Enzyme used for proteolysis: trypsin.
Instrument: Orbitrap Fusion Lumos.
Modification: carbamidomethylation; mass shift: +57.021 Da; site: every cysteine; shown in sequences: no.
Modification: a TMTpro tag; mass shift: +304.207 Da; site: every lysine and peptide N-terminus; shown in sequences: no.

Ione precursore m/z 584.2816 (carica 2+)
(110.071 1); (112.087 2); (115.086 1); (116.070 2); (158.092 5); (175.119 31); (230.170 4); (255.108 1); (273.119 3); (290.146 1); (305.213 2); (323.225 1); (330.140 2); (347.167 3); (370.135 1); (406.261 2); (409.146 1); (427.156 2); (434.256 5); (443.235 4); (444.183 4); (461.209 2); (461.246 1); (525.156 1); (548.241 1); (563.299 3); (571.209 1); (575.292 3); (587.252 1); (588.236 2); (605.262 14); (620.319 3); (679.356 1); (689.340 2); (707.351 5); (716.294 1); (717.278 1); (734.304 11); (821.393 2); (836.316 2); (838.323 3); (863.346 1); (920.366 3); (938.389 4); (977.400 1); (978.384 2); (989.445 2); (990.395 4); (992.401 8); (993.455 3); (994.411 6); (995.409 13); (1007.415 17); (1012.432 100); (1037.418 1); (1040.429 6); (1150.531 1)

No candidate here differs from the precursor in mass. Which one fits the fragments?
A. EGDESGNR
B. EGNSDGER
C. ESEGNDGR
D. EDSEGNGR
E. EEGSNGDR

Best fit: E
Ion matches (b and y): 4 for A, 4 for B, 8 for C, 4 for D and 12 for E.

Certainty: 99%
Fragment assignments:
175.119,y1+
290.146,y2+
347.167,y3+
461.209,y4+
548.241,y5+
605.262,y6+
734.304,y7+
434.256,b1+
563.299,b2+
620.319,b3+
707.351,b4+
821.393,b5+
158.092,y1-NH3+
273.119,y2-NH3+
330.140,y3-NH3+
444.183,y4-NH3+
587.252,y6-H2O+
588.236,y6-NH3+
716.294,y7-H2O+
717.278,y7-NH3+
689.340,b4-H2O+
406.261,a1+
679.356,a4+
112.087,immonium R-NH3
305.213,tag ion